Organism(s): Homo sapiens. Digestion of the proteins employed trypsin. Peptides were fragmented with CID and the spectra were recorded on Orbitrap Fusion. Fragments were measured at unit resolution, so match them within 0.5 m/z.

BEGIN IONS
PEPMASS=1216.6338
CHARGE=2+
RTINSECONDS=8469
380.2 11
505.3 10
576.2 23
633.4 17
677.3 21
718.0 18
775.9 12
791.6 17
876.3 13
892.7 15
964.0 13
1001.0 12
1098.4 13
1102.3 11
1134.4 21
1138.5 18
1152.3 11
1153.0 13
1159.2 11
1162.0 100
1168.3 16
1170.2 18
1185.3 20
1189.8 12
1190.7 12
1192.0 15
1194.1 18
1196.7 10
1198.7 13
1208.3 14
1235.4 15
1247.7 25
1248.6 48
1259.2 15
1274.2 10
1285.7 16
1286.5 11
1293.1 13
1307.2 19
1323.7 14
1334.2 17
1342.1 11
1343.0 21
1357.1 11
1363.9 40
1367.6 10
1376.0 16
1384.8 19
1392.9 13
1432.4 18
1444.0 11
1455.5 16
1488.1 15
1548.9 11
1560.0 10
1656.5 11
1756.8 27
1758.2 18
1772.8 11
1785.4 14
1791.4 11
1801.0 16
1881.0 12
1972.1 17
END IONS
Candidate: (tmt)-QAFTPSSTMMEVFLQEK(tmt)
Estimated confidence: 90%
Modifications: a TMT 6/10/11-plex tag on the N-terminus and a TMT 6/10/11-plex tag on K17 | Mass error: -0.1 ppm | Bonds covered: 4 of 16 | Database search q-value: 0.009 | From protein: Ubiquitin-associated protein 2-like (UBAP2L, Q14157) | Taxon: Homo sapiens | Observed mass: 2431.253 Da | Residues whose order the peaks leave open: Q1-F3, P5-L14, E16-K17
Marked peaks:
- 505.3: y2
- 576.2: b3
- 633.4: y3
- 677.3: b4